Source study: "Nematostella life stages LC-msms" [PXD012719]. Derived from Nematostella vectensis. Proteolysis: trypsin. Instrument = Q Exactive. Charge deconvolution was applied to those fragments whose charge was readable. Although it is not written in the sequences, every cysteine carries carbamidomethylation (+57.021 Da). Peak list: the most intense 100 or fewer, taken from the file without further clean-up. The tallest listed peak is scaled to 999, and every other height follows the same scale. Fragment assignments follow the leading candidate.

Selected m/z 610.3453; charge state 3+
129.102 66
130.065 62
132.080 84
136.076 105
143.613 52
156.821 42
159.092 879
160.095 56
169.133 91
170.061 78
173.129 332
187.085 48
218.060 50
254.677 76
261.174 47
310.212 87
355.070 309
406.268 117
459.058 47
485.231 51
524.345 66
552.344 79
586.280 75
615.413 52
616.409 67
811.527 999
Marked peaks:
615.413: y5+
811.527: y7+ +PV
406.268: y7++
586.280: b6+
129.102: y1-H2O+
173.129: a2+
310.212: int. PVL
159.092: imm W
160.095: imm W 13C
Candidates, best first:
1. SLNAAEVFWPVLLELK (tentative, 60%)
Observed mass: 1828.014 Da